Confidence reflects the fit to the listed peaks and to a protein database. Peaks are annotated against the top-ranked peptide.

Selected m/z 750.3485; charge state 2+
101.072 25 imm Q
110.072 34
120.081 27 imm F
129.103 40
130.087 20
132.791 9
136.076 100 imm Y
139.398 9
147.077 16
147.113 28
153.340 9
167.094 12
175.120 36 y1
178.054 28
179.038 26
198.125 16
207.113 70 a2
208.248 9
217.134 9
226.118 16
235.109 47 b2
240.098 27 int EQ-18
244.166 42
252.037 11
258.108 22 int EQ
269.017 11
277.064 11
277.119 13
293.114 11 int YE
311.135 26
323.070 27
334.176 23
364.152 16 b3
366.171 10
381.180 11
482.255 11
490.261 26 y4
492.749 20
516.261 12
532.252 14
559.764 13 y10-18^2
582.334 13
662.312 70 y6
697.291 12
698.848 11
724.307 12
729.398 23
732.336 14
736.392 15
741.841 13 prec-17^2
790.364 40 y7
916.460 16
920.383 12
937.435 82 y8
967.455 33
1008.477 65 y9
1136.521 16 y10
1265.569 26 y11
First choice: AYEQAFQGDESVR 0.99
Explained intensity: 52% | Bonds covered: 8 of 12 | Organism: Homo sapiens | Measured neutral mass: 1498.682 Da | Peptide ends: one end was not made by the enzyme

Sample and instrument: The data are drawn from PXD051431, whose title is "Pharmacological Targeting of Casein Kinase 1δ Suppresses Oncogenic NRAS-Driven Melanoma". Sample species: Homo sapiens. The study asks how oncogenic NRAS Q61 mutants are stabilised in melanoma and identifies CK1δ and the deubiquitinase USP46 as regulators. Tandem affinity purification coupled to mass spectrometry was used to find interactors of FLAG-S-tagged NRAS Q61R and USP46, compared with an empty vector control, in melanoma cells. Sample conditions: strain: SK-MEL-103; material: cells; treatment: bait: empty vector (FLAG-S); extract: tandem affinity purification (anti-FLAG then S-protein). Proteins were subjected to digestion with trypsin. Fragmentation was carried out by HCD, with Q Exactive as the instrument.